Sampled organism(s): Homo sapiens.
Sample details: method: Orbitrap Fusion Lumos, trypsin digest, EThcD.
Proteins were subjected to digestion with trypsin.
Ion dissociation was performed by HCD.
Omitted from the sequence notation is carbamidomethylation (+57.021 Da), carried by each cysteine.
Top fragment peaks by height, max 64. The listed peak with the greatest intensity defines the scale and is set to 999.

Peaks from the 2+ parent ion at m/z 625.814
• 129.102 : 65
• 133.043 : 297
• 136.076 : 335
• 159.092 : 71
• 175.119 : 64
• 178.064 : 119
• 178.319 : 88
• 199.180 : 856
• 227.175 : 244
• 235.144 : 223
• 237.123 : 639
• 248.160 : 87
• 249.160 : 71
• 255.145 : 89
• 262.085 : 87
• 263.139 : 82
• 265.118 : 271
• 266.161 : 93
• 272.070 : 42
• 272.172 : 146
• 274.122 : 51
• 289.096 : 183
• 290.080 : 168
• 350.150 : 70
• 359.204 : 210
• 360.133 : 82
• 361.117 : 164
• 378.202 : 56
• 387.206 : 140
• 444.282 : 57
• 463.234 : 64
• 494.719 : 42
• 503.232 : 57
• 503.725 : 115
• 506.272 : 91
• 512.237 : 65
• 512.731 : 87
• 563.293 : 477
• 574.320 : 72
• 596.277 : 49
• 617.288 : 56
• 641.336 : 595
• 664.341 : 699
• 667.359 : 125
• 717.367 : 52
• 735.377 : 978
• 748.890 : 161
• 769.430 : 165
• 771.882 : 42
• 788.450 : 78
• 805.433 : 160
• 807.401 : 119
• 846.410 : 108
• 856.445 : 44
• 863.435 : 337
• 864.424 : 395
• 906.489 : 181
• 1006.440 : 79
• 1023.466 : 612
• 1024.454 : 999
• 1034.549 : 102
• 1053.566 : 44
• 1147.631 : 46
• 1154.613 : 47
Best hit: LICQ(deam)ATGFSPR
Probability: 98%
PTMs: deamidation on Q4
Formula: C54H87N15O17S
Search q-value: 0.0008
Neutral mass: 1249.613 Da
Ions assigned:
ion	m/z
y1	175.119
y2	272.172
y3	359.204
y4	506.272
y5	563.293
y6	664.341
y7	735.377
y8	864.424
y9	1024.454
y9++	512.731
b2	227.175
b3	387.206
y2-NH3	255.145
y7-H2O	717.367
y8-H2O	846.410
y9-H2O	1006.440
y9-H2O++	503.725
a2	199.180
int(CQ(deam)-CO)	262.085
int(IC)	274.122
int(CQ(deam))	290.080
int(CQ(deam)A)	361.117
imm(C(cam))	133.043